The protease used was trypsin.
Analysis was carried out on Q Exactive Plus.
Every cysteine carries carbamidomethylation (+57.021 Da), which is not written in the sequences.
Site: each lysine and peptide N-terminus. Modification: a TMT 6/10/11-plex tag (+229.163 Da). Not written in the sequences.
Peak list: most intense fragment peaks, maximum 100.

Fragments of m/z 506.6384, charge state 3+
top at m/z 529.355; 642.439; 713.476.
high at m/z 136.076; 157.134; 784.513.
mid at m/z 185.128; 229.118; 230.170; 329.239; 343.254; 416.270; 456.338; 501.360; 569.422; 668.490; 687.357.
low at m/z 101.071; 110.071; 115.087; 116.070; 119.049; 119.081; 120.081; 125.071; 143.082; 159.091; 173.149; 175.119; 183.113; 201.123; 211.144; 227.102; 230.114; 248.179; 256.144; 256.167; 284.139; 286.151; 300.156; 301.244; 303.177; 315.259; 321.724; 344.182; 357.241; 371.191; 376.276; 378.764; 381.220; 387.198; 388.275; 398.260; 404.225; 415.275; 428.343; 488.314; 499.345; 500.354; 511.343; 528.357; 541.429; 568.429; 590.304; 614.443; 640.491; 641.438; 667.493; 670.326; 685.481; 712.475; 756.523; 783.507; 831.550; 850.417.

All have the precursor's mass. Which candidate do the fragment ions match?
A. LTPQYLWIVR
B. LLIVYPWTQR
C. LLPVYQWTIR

The answer is B, LLIVYPWTQR. Matched b and y ions: 2 for A, 12 for B and 3 for C.

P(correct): 0.99
Fragment ions: imm Q (101.071); imm Y (136.076); imm W (159.091); y1+ (175.119); cleaved tag (230.170); y2-NH3+ (286.151); y2+ (303.177); a1+ (315.259); b1+ (343.254); y5++ (344.182); y3-NH3+ (387.198); y3+ (404.225); a2+ (428.343); b2+ (456.338); a3+ (541.429); b3+ (569.422); y4+ (590.304); a4+ (640.491); b4+ (668.490); y5-NH3+ (670.326); y5+ (687.357); b5+ (831.550); y6+ (850.417)